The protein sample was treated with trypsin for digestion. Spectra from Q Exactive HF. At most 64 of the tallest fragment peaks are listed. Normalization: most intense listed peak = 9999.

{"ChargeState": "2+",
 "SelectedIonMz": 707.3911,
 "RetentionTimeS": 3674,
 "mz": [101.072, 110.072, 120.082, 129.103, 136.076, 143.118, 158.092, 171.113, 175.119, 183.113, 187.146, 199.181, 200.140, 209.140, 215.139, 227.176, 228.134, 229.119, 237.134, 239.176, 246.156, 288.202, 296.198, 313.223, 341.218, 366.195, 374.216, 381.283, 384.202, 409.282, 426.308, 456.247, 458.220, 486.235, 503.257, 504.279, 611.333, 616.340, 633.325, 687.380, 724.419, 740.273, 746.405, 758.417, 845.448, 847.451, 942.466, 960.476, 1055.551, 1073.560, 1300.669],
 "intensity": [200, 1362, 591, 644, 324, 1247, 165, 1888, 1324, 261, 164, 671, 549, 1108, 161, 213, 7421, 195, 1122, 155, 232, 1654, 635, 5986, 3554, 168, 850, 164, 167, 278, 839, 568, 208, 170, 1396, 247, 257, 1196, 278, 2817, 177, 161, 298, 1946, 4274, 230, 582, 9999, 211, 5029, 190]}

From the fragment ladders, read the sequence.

The precursor is at m/z 707.3911, its charge is 2+, and its neutral mass is 1412.768 Da.

y ladder, read from the C-terminal end, beginning with water plus a proton (19.018):
y1 175.119: +156.101 = R
y2 246.156: +71.037 = A
y3 374.216: +128.060 = Q
y4 503.257: +129.041 = E
y5 616.340: +113.083 = L/I
y6 687.380: +71.040 = A
y7 758.417: +71.037 = A
y8 845.448: +87.031 = S
y9 960.476: +115.028 = D
y10 1073.560: +113.084 = L/I
Gap from the last y ion to MH+: 340.21 = a stretch of undetermined residues

b fragments, read from the N-terminus, starting with one proton (1.007):
b2 171.113: +170.106 = a gap, perhaps A + V, or G + L/I
b3 228.134: +57.021 = G
b4 341.218: +113.084 = L/I

What the steps support is <170.106>GLLDSAALEQAR; they leave the rest open. Leu and Ile weigh the same, so both are written L.

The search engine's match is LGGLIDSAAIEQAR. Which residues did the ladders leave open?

170.106: LG, 170.106 by calculation
The peptide's calculated mass is 1412.762 Da.

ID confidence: very high, 99%
Explained peaks:
mz,ion
101.072,immonium Q
143.118,a2
158.092,y1-17
171.113,b2
175.119,y1
199.181,LI-28 internal
200.140,a3
227.176,LI internal
228.134,b3
229.119,ID internal
246.156,y2
313.223,a4
341.218,b4
374.216,y3
486.235,y4-17
503.257,y4
616.340,y5
687.380,y6
758.417,y7
845.448,y8
942.466,y9-18
960.476,y9
1055.551,y10-18
1073.560,y10